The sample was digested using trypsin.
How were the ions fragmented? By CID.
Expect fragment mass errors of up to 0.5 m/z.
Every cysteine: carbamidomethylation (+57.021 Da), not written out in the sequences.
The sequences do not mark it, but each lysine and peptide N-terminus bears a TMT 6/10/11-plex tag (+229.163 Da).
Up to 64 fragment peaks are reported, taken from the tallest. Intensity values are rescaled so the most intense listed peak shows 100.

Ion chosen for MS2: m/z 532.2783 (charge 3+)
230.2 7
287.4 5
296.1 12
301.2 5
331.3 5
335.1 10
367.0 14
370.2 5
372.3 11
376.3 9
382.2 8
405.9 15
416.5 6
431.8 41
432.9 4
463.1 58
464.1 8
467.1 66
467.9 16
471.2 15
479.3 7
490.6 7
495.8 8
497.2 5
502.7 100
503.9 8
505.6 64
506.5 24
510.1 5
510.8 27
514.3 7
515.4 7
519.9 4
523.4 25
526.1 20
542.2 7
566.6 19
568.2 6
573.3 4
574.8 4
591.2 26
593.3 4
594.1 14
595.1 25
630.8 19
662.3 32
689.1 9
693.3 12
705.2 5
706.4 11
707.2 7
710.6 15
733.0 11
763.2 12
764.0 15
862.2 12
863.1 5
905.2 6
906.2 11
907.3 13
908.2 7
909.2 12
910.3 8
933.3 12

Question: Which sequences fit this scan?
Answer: QELYVAAQGACR (almost certain)

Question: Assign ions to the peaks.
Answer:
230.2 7 unknown
287.4 5 unknown
296.1 12 y5^2
301.2 5 unknown
331.3 5 unknown
335.1 10 y2
367.0 14 y7^2
370.2 5 unknown
372.3 11 unknown
376.3 9 unknown
382.2 8 unknown
405.9 15 y3
416.5 6 unknown
431.8 41 b5^2
432.9 4 unknown
463.1 58 y4
464.1 8 y4 13C
467.1 66 b6^2
467.9 16 unknown
471.2 15 unknown
479.3 7 unknown
490.6 7 unknown
495.8 8 unknown
497.2 5 unknown
502.7 100 b7^2
503.9 8 unknown
505.6 64 unknown
506.5 24 unknown
510.1 5 unknown
510.8 27 unknown
514.3 7 unknown
515.4 7 unknown
519.9 4 unknown
523.4 25 unknown
526.1 20 unknown
542.2 7 unknown
566.6 19 unknown
568.2 6 unknown
573.3 4 y5-H2O
574.8 4 unknown
591.2 26 y5
593.3 4 unknown
594.1 14 unknown
595.1 25 b9^2
630.8 19 b10^2
662.3 32 y6
689.1 9 unknown
693.3 12 unknown
705.2 5 unknown
706.4 11 unknown
707.2 7 unknown
710.6 15 unknown
733.0 11 unknown
763.2 12 b4
764.0 15 unknown
862.2 12 b5
863.1 5 b5 13C
905.2 6 unknown
906.2 11 unknown
907.3 13 unknown
908.2 7 unknown
909.2 12 unknown
910.3 8 unknown
933.3 12 b6

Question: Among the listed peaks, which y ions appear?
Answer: y2, y3, y4, y5, y6 and y7.